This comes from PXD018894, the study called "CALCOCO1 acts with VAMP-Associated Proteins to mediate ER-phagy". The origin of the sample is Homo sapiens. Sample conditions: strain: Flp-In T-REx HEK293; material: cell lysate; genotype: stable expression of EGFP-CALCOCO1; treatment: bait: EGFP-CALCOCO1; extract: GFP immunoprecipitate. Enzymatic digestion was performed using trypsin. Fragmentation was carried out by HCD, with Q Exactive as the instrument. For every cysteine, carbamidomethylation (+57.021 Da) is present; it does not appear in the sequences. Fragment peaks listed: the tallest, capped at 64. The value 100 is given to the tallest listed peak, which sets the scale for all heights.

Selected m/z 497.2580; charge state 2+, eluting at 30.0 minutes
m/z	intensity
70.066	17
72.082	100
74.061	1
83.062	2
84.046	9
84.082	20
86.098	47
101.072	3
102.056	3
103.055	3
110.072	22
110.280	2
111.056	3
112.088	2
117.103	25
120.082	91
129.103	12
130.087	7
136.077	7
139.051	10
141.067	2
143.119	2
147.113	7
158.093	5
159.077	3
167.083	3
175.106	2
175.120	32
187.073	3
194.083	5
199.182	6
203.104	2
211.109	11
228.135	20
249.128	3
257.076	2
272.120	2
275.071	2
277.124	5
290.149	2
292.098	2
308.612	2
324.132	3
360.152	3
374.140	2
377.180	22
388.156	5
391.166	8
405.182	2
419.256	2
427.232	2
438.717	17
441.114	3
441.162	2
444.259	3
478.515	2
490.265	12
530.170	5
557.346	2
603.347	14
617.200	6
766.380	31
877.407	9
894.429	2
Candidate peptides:
- VQM[Dioxidation]LLSDR	fairly confident, 90%
PTMs: dioxidation on M3
Elemental formula: C40H72N12O15S
Calculated monoisotopic mass: 992.4961 Da
Precursor mass error: +5.4 ppm
Intensity explained: 54%
Bonds covered: 6 of 7
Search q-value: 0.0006
Source protein: Pre-mRNA-processing-splicing factor 8 (PRPF8, Q6P2Q9)
Protein positions: 2259-2266
Precursor neutral mass: 992.501 Da
Interpreted peaks:
* 175.12 = y1
* 290.15 = y2
* 377.18 = y3
* 490.27 = y4
* 603.35 = y5
* 766.38 = y6
* 228.14 = b2
* 391.17 = b3
* 158.09 = y1-NH3
* 360.15 = y3-NH3
* 877.41 = y7-NH3
* 438.72 = y7-H2O^2+
* 211.11 = b2-NH3
* 374.14 = b3-NH3
* 249.13 = int. M[Dioxidation]L-CO
* 277.12 = int. M[Dioxidation]L
* 292.10 = int. QM[Dioxidation]
* 405.18 = int. QM[Dioxidation]L
* 72.08 = immonium V
* 84.05 = immonium Q-NH3
* 86.10 = immonium L/I
* 101.07 = immonium Q
* 112.09 = immonium R-NH3